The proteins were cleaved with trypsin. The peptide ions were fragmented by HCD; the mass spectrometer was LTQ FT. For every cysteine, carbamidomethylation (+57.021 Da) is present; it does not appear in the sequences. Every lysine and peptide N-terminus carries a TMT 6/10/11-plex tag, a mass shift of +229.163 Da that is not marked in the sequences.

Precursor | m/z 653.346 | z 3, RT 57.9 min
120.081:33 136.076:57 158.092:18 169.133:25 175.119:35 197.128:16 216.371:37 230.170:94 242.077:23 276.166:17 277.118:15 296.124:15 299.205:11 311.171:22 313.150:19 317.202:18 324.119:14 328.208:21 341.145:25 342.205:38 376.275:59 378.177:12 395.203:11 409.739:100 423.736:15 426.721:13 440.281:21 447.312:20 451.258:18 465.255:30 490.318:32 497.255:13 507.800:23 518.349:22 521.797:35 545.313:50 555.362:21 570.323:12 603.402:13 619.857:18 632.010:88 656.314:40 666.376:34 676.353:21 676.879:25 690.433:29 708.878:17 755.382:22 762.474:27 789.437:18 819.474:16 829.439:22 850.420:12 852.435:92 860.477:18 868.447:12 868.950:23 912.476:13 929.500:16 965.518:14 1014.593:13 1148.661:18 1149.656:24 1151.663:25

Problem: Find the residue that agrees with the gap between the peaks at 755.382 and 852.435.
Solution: Gap of 97.053 observed, consistent with residue mass 97.053 for proline (P).

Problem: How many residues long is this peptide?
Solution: Its length is 14 residues.

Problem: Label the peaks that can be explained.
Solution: 175.119: y1 +R, 395.203: y3 +YG, 656.314: y5 +NF, 755.382: y6 +V, 852.435: y7 +P, 426.721: y7++, 965.518: y8 +L, 342.205: b4++, 423.736: b5++ +Y, 497.255: b6++ +M(ox), 708.878: b10++, 158.092: y1-NH3, 378.177: y3-NH3, 440.281: b2-NH3, 666.376: b4-NH3, 829.439: b5-NH3, 929.500: b6-CH4SO, 632.010: precursor-CH4SO+++, 311.171: internal-PVN, 120.081: immonium F, 136.076: immonium Y, 230.170: intact tag

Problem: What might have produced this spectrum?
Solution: ARPEYM(ox)LPVNFYGR
ID confidence: secure

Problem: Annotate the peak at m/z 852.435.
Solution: That peak, m/z 852.435, is y7: the last 7 residues (PVNFYGR), charge 1+.

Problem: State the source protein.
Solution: Alpha-1,4 glucan phosphorylase (Pyg, A0A4P2VS78), residues 194 to 207.